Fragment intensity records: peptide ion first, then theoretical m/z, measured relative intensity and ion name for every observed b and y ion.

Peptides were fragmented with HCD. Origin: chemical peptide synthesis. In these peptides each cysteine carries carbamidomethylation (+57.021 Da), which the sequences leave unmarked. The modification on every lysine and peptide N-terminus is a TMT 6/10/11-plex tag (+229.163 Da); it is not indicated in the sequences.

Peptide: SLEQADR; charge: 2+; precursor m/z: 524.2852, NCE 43
175.12 999 y1+
290.15 50 y2+
317.20 350 b1+
430.29 380 b2+
489.24 270 y4+
559.33 719 b3+
618.28 130 y5+
687.39 210 b4+
731.37 160 y6+
873.45 320 b6+

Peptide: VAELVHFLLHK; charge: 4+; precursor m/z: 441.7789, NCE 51
257.17 220 y2++
313.71 20 y3++
329.24 659 b1+
376.28 669 y1+
400.28 669 b2+
439.77 10 b6++
512.32 10 y6++
513.33 270 y2+
529.32 999 b3+
626.42 60 y3+
642.40 440 b4+
739.50 30 y4+
741.47 220 b5+

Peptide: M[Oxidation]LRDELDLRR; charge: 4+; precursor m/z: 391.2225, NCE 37
166.11 20 y2++
175.12 210 y1+
222.66 999 y3++
331.22 10 y2+
336.71 20 y5++
377.21 20 b1+
381.21 10 b4++
401.23 30 y6++
445.73 20 b5++
458.75 30 y7++
559.79 20 b7++

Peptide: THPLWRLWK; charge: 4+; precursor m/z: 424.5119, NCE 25
234.64 100 b2++
283.17 20 b3++
331.22 90 b1+
339.71 20 b4++
376.28 80 y1+
409.92 999 y7+++
416.27 20 y4++
468.28 569 b2+
509.31 619 y5++
562.36 20 y2+
565.86 420 y6++
614.38 430 y7++
675.44 10 y3+

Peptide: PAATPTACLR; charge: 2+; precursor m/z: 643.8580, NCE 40
175.12 999 y1+
288.20 190 y2+
327.22 30 b1+
398.26 549 b2+
448.23 90 y3+
469.30 649 b3+
519.27 100 y4+
570.34 959 b4+
620.32 50 y5+
717.37 420 y6+
768.45 200 b6+
818.42 170 y7+
839.48 230 b7+
889.46 190 y8+
960.49 160 y9+
999.51 70 b8+

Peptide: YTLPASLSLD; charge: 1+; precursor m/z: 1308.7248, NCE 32
393.23 200 b1+
494.28 689 b2+
607.37 999 b3+
702.37 170 y7+
704.42 60 b4+
775.46 250 b5+
815.45 40 y8+
862.49 380 b6+
975.57 240 b7+
1062.60 260 b8+
1175.69 100 b9+

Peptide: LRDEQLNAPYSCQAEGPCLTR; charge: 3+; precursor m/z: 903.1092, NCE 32
175.12 40 y1+
276.17 30 y2+
307.69 60 b3++
372.22 30 b4++
389.25 20 y3+
436.25 40 b5++
492.79 40 b6++
549.81 330 b7++
585.33 240 b8++
614.38 30 b3+
633.85 80 b9++
646.33 50 y5+
703.36 200 y6+
715.39 80 b10++
743.42 20 b4+
758.90 50 b11++
769.84 80 y13++
805.36 20 y14++
832.40 110 y7+
838.92 30 b12++
871.48 40 b5+
902.95 60 b13++
903.44 999 y8+
938.46 40 b14++
984.57 20 b6+
1002.99 50 b15++
1031.49 80 y9+
1098.61 70 b7+
1169.65 100 b8+
1191.52 60 y10+
1278.56 100 y11+
1429.76 10 b10+
1441.62 40 y12+
1538.67 90 y13+
1609.71 10 y14+

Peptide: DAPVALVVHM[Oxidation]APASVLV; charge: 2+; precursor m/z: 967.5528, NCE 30
231.17 40 y2+
345.20 210 b1+
416.23 190 b2+
513.29 30 b3+
566.34 470 b9++
585.36 330 y6+
612.36 110 b4+
639.86 669 b10++
656.40 140 y7+
675.38 999 b11++
683.39 160 b5+
723.90 50 b12++
759.42 400 b13++
796.48 280 b6+
802.94 240 b14++
803.43 160 y8+
852.47 390 b15++
895.55 509 b7+
909.01 569 b16++
940.49 130 y9+
994.61 559 b8+
1131.67 180 b9+
1278.71 80 b10+
1349.74 130 b11+